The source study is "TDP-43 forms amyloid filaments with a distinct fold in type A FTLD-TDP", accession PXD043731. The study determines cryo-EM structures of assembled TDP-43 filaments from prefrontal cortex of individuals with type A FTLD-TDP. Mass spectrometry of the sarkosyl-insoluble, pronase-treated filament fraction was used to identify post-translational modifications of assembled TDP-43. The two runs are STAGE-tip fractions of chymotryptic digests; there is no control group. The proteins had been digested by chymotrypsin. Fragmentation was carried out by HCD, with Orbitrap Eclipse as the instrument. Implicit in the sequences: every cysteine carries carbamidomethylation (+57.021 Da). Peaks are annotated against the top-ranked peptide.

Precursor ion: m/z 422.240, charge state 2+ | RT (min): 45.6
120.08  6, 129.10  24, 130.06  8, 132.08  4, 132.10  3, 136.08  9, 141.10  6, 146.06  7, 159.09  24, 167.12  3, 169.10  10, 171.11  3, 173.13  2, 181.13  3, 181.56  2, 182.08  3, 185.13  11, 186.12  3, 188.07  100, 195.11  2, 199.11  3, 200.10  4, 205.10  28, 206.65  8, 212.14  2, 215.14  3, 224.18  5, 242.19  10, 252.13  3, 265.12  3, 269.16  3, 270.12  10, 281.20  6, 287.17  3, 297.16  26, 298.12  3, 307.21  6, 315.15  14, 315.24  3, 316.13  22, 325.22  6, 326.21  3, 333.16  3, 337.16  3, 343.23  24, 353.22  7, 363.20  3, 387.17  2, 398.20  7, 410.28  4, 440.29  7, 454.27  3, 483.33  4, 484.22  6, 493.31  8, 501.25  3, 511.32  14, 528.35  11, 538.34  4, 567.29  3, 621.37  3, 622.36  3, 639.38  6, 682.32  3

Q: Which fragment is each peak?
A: 205.10 y(1), 297.16 int PAQ, 343.23 b(3), 159.09 imm(W), 316.13 y(2)-NH3, 511.32 b(5), 315.15 y(2)-H2O, 242.19 b(2), 493.31 b(5)-H2O, 440.29 b(4), 398.20 int TPAQ, 639.38 b(6), 325.22 b(3)-H2O, 484.22 y(4)-NH3, 224.18 b(2)-H2O, 483.33 a(5), 501.25 y(4), 621.37 b(6)-H2O, 326.21 b(3)-NH3, 315.24 a(3), 622.36 b(6)-NH3, 333.16 y(2), 387.17 y(3)-NH3

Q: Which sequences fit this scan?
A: KLTPAQW
Confidence: 99%
Other contenders: -

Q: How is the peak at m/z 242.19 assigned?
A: m/z 242.19 is labelled b(2), which refers to the first 2 residues (KL), charge 1+.

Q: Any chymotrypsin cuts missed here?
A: Missed after L2; count 1.

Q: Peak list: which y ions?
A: y1, y2 and y4.